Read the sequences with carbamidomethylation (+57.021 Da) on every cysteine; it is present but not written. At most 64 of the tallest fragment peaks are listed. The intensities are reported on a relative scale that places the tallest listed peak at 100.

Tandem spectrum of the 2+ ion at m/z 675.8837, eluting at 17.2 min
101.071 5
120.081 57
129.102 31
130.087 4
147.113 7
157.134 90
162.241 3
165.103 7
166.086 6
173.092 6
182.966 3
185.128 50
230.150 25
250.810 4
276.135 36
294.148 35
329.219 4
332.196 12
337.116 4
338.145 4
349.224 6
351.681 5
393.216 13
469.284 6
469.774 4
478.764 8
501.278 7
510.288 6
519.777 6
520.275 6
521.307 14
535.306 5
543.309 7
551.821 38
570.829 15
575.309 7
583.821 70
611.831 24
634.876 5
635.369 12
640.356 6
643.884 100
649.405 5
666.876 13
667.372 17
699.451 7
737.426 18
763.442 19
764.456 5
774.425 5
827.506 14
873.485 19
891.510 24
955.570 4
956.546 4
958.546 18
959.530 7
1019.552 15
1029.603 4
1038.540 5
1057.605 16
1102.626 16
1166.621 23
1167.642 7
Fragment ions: y1 +K (147.113), y2 +M(+15.99) (294.148), y3 +V (393.216), y4 +K (521.307), y5 +K (649.405), y6 +N (763.442), y7 +Q (891.510), y8 +Q (1019.552), y8^2+ (510.288), y9 +F (1166.621), y9^2+ (583.821), y10^2+ +I (640.356), b2 +AI (185.128), b3 +F (332.196), b8 (958.546), b9 +V (1057.605), y1-H2O (129.102), y1-NH3 (130.087), y2-CH4SO (230.150), y2-H2O (276.135), y3-CH4SO (329.219), y6-CH4SO (699.451), y7-CH4SO (827.506), y8-CH4SO (955.570), y9-CH4SO^2+ (551.821), y9-NH3^2+ (575.309), a2 (157.134), precursor-CH4SO^2+ (643.884), precursor-H2O^2+ (666.876), precursor-NH3^2+ (667.372), immonium Q (101.071), immonium F (120.081)
Possible peptides: {"AIFQQNKKVM(+15.99)K": "firm"}
Modifications: oxidation on M10
Formula: C60H103N17O16S
Mass error: +2.9 ppm
Share of listed intensity explained: 76%
Cleavages seen: 10 of 10
Protein match: Zinc finger BED domain-containing protein 4 (ZBED4, O75132)
Organism: Homo sapiens

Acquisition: The sample analysed here came from Homo sapiens. Sample details: strain: SUP-B15; material: cells; extract: HLA class I bound peptides (immunoprecipitation); method: Q Exactive. Fragmentation method: HCD.